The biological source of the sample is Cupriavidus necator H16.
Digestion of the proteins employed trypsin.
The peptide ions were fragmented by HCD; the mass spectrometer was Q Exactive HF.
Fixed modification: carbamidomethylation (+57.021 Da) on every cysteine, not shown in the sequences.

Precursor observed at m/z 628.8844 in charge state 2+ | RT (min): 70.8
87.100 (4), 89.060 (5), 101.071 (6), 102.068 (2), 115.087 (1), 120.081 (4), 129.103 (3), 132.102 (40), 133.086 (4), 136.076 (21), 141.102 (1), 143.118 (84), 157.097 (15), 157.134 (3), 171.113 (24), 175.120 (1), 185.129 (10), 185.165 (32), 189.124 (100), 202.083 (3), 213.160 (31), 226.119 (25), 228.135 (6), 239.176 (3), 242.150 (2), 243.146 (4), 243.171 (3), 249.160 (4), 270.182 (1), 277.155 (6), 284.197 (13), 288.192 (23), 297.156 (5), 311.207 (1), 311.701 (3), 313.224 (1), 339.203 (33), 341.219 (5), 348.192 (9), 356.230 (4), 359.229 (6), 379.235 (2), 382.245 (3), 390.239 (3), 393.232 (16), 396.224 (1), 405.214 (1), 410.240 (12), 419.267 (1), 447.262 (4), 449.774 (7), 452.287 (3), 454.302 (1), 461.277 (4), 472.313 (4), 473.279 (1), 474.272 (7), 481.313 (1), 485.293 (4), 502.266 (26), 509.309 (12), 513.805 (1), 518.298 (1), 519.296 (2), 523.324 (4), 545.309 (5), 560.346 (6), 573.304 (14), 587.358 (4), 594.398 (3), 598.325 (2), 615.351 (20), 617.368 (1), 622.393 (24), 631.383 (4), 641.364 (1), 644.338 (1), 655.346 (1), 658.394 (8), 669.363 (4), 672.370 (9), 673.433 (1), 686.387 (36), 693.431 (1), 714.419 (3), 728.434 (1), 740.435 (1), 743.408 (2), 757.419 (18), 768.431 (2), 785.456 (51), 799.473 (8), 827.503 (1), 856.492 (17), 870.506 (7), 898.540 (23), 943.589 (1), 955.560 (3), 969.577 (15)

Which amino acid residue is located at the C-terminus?
Residue: leucine or isoleucine (L/I).

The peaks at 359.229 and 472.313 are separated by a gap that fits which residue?
For a gap of 113.084, the match is leucine or isoleucine (L/I), with residue mass 113.084.

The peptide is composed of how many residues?
A total of 12 residues.

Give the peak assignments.
189.124 = y2+ | 785.456 = b7+ | 132.102 = y1+ | 686.387 = int. PQLYIA | 339.203 = int. PQL | 185.165 = a2+ | 213.160 = b2+ | 502.266 = int. PQLY | 226.119 = int. PQ | 622.393 = b6+ | 171.113 = y2-H2O+ | 898.540 = b8+ | 288.192 = y3+ | 136.076 = immonium Y | 615.351 = int. PQLYI | 969.577 = b9+ | 157.097 = int. VG | 284.197 = b3+ | 410.240 = int. APQL | 509.309 = b5+ | 185.129 = int. IA | 348.192 = int. YIA | 359.229 = y4+ | 277.155 = int. LY | 228.135 = int. AVG | 101.071 = immonium Q | 297.156 = int. APQ | 341.219 = y4-H2O+ | 447.262 = int. YIAV | 472.313 = y5+ | 461.277 = int. LYIA | 249.160 = int. LY-CO | 129.103 = int. VG-CO | 594.398 = a6+ | 390.239 = int. LYI | 157.134 = int. IA-CO | 768.431 = b7-NH3+ | 242.150 = int. QL | 396.224 = int. VAPQ | 518.298 = int. QLYI | 405.214 = int. QLY | 481.313 = a5+ | 270.182 = y3-H2O+

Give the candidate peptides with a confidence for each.
  IVAPQLYIAVGI, 99%

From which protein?
Electron transfer flavoprotein subunit alpha (fixB, Q0KDF9), residues 249 to 260.

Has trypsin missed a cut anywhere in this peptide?
Count: 0.